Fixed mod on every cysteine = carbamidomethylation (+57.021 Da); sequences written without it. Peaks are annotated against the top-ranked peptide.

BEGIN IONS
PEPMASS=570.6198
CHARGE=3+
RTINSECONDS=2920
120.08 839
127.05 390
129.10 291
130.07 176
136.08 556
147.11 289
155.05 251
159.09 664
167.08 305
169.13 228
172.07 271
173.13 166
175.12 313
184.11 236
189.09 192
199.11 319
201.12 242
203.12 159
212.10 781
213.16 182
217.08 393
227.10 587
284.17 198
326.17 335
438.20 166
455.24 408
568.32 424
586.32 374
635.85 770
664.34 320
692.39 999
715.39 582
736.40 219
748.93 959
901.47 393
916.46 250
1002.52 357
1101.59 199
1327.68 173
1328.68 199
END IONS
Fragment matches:
ion	m/z
y1+ +K	147.11
y2+ +H	284.17
y4+ +NG	455.24
y5+ +I	568.32
y6+ +F	715.39
y7+ +W	901.47
y8+ +T	1002.52
y9+ +V	1101.59
y11+ +PE	1327.68
y11++	664.34
b2+ +GN	172.07
y1-H2O+	129.10
b2-NH3+	155.05
int PEV	326.17
int PNPE	438.20
immonium F	120.08
immonium W	159.09
y11+ M+1	1328.68
Possible identities:
1. GNPNPEVTWFINGHK (99%)
Modified residues: none; Formula: C78H112N22O22; Precursor error: +3.2 ppm; Explained intensity: 42%; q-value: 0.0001

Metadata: The proteins had been digested by trypsin. Frag. method: HCD.